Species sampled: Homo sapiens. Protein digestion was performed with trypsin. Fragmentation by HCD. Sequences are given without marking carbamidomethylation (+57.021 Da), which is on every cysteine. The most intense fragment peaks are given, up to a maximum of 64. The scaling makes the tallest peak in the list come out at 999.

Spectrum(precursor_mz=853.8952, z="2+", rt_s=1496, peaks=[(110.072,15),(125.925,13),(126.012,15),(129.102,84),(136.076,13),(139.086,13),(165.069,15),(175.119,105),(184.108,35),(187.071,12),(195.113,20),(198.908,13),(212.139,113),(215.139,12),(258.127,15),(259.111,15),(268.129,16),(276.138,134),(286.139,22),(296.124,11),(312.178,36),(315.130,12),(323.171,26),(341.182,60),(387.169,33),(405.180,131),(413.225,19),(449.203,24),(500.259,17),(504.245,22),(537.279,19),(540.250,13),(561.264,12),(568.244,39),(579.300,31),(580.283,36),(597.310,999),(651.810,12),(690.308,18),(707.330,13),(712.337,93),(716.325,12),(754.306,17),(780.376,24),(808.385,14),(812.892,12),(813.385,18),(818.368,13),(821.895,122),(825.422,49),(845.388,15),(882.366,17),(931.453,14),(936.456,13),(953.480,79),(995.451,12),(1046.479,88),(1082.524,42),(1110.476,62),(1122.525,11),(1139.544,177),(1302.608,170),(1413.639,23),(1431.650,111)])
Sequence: M[Oxidation]KEYGEQIDPSTHR - 99%
Mods: oxidation on M1 | Formula: C71H111N21O26S | Precursor error: +1.7 ppm
Peak identities: y1 (175.119), y2 (312.178), y3 (413.225), y4 (500.259), y5 (597.310), y6 (712.337), y7 (825.422), y8 (953.480), y9 (1082.524), y10 (1139.544), y11 (1302.608), y11^2+ (651.810), y12 (1431.650), y12^2+ (716.325), y13^2+ (780.376), b2 (276.138), b3 (405.180), b4 (568.244), b6 (754.306), b7 (882.366), b8 (995.451), b9 (1110.476), y5-H2O (579.300), y5-NH3 (580.283), y8-NH3 (936.456), y10-NH3 (1122.525), y10-H2O^2+ (561.264), y12-H2O (1413.639), y12-H2O^2+ (707.330), b2-CH4SO (212.139), b2-H2O (258.127), b2-NH3 (259.111), b3-CH4SO (341.182), b3-H2O (387.169), b4-CH4SO (504.245), b6-CH4SO (690.308), b7-CH4SO (818.368), b8-CH4SO (931.453), b9-CH4SO (1046.479), a4 (540.250), precursor-CH4SO^2+ (821.895), precursor-NH3^2+ (845.388), GE internal (187.071), PST-H2O internal (268.129), PST internal (286.139), GEQ internal (315.130), H immonium (110.072), Y immonium (136.076)